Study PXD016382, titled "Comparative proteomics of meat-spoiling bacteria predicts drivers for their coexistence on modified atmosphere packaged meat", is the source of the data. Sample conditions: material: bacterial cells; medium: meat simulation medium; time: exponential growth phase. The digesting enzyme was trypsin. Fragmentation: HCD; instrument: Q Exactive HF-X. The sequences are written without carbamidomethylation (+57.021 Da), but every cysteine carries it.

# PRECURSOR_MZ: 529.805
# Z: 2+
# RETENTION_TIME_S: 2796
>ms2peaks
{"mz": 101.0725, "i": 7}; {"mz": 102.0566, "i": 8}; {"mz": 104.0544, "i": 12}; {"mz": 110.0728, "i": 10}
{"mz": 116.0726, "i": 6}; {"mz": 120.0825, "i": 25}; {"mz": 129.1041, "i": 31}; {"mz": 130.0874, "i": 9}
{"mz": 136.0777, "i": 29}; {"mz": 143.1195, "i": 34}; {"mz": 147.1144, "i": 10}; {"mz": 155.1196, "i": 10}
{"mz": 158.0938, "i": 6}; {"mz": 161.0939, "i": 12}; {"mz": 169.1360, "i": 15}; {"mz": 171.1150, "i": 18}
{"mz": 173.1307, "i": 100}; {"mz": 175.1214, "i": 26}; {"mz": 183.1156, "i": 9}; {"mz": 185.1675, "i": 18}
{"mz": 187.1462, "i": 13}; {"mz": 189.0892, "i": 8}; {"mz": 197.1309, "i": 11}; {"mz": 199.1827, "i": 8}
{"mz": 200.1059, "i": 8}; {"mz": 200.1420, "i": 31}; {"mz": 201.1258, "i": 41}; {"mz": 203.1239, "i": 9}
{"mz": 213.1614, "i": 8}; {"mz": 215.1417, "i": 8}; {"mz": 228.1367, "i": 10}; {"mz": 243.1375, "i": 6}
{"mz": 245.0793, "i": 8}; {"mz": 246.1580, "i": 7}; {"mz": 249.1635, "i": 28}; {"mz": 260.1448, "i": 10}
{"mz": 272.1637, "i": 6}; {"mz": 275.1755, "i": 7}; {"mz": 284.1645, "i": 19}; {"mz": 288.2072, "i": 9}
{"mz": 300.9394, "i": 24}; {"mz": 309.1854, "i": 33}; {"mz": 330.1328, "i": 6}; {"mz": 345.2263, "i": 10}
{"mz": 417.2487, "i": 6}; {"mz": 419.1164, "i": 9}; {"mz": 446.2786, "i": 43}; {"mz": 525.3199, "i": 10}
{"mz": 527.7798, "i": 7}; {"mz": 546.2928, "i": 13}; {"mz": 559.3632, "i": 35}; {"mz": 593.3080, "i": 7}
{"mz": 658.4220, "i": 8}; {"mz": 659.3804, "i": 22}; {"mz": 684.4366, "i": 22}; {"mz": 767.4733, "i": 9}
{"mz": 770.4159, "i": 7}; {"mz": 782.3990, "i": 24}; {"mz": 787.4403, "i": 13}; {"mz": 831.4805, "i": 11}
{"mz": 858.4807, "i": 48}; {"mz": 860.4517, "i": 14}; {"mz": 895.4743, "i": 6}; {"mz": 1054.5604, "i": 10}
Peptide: SIAQLEELR
ID confidence: 99%
Modifications: none
Matched intensity: 31%
Measured neutral mass: 1057.595 Da
Residues whose order the peaks leave open: S1-I2
Fragment assignments: 175.1214 = y1, 288.2072 = y2, 417.2487 = y3, 546.2928 = y4, 659.3804 = y5, 787.4403 = y6, 858.4807 = y7, 201.1258 = b2, 272.1637 = b3, 158.0938 = y1-NH3, 770.4159 = y6-NH3, 183.1156 = b2-H2O, 173.1307 = a2, 101.0725 = Q immonium, 102.0566 = E immonium